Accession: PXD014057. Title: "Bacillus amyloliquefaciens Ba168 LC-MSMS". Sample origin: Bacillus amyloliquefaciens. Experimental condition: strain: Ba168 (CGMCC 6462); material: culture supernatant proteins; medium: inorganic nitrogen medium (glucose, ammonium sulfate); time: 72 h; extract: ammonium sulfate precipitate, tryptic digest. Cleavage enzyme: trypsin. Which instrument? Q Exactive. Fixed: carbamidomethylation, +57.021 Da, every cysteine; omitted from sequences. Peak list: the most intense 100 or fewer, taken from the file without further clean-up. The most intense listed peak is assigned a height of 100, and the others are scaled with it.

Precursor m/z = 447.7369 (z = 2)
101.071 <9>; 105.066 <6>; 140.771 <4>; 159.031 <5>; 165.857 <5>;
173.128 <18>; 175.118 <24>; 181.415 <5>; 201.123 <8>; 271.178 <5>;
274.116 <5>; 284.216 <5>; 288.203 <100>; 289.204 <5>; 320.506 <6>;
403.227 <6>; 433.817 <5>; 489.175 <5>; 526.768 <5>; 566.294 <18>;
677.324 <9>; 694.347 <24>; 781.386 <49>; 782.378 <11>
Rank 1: LSQYDIR [99%]
Mods: none
Share of listed intensity explained: 81%
Bond coverage: 6 of 6
Order not fixed by the main ion series: none
Fragment assignments:
Q immonium 101.071
a2 173.128
y1 175.118
b2 201.123
y2-NH3 271.178
y2 288.203
y2 isotope 289.204
y3 403.227
y4 566.294
y5-NH3 677.324
y5 694.347
y6 781.386